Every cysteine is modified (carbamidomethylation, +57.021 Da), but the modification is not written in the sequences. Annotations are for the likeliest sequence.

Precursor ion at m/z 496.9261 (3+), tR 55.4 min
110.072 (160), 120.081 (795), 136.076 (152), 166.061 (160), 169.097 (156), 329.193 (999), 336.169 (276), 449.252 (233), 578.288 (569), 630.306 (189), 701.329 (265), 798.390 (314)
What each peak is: imm. H 110.072 | b1 166.061 | PA internal 169.097 | y3 329.193 | b3 336.169 | b4 449.252 | b5 578.288 | y5 630.306 | y6 701.329 | y7 798.390
Assignment: [+27.9949]-HLGLEIPAWDGPR (0.90)
Modified residues: formylation on the N-terminus
Precursor mass error: +2.9 ppm
Matched intensity: 78%
Bonds covered: 8 of 12
Organism: Homo sapiens
Order not fixed by the main ion series: L2-G3, W9-D10, G11-R13

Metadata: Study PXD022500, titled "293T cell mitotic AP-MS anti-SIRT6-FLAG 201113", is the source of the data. Species sampled: Homo sapiens. Conditions of this sample: strain: HEK293T; material: cells; treatment: paclitaxel (mitotic arrest); time: mitosis; medium: DMEM with 10% fetal bovine serum; extract: anti-FLAG immunoprecipitation, in-gel digest. Proteolysis: trypsin. Fragment spectra were generated by HCD and measured on Q Exactive HF.